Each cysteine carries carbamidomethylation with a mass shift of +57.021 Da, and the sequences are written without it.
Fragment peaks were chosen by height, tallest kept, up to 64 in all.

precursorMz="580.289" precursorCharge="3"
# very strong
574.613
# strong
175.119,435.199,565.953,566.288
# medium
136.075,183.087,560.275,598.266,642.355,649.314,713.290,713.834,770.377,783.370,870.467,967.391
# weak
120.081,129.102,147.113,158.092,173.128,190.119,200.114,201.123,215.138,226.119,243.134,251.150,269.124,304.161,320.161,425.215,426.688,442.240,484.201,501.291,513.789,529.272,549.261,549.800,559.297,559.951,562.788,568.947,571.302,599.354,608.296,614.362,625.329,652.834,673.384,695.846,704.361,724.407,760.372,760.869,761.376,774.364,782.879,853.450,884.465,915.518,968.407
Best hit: [+43.0058]-RIESLIDRDYMER 0.99
Mods: carbamylation on the N-terminus
Molecular formula: C72H119N23O25S
Calculated monoisotopic mass: 1737.8468 Da
Backbone bonds with an ion: 11 of 12
Neutral mass: 1737.845 Da
Residues whose order the peaks leave open: I6-D7
Interpreted peaks: 136.075 is Y immonium, 158.092 is y1-17, 173.128 is internal-SL-28, 175.119 is y1, 200.114 is b1, 201.123 is internal-SL, 215.138 is internal-IE-28, 243.134 is internal-IE, 304.161 is y2, 425.215 is b3-17, 426.688 is y6-17^2, 435.199 is y3, 442.240 is b3, 484.201 is y7-17^2, 513.789 is b8^2, 529.272 is b4, 549.261 is y8^2, 562.788 is b9-17^2, 571.302 is b9^2, 574.613 is precursor-17^3, 598.266 is y4, 614.362 is a5, 625.329 is b5-17, 642.355 is b5, 649.314 is y10^2, 652.834 is b10^2, 713.290 is y5, 713.834 is y11^2, 761.376 is y12-18^2, 770.377 is y12^2, 774.364 is b12-17^2, 782.879 is b12^2, 870.467 is b7, 967.391 is y7-17

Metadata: The specimen is from Homo sapiens. Sample details: clinical group: histologically normal; time: adult; material: monocytes; extract: basic reversed-phase peptide fractionation; method: basic reversed-phase fractionation, LTQ Orbitrap Elite; fraction: 07. The digest was prepared with trypsin. MS2 fragmentation method: HCD.